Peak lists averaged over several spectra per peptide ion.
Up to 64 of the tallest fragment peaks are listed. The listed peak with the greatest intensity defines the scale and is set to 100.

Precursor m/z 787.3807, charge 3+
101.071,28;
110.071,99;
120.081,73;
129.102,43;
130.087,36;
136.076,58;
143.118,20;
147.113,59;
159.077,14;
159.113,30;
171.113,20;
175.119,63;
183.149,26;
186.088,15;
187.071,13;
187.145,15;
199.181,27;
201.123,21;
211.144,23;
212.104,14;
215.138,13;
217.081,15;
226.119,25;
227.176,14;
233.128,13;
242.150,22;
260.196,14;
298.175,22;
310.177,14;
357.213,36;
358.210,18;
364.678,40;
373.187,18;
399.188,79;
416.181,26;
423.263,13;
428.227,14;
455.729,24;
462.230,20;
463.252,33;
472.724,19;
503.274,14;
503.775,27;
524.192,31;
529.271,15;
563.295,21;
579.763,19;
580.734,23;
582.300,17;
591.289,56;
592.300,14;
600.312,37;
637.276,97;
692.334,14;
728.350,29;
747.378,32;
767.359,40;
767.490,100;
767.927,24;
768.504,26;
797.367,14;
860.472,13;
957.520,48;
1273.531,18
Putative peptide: RDGVYHCLIC[Carbamidomethyl]DAPLFHSQTK
Confidence: near certain, 99%
Could also be: none close
PTMs: carbamidomethylation on C10; Formula: C103H158N30O30S2; Theoretical neutral mass: 2359.1202 Da; Bond coverage: 12 of 19; From protein: Peptide methionine sulfoxide reductase MsrB (msrB, P0A746); Residues whose order the peaks leave open: R1-V4, C10-A12, S17-T19
Matched peaks: imm. Q at 101.07, imm. H at 110.07, imm. F at 120.08, y1-H2O at 129.10, y1-NH3 at 130.09, imm. Y at 136.08, y1 at 147.11, y3-H2O at 358.21, b6^2 at 364.68, b7^2 at 416.18, b4 at 428.23, y4 at 463.25, b8^2 at 472.72, b9^2 at 529.27, y10-H2O^2 at 563.30, y5-H2O at 582.30, b5 at 591.29, b5+i at 592.30, y5 at 600.31, b6 at 728.35, y6 at 747.38, y7 at 860.47, y8 at 957.52

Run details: Sample: Escherichia coli. MS2 fragmentation method: HCD.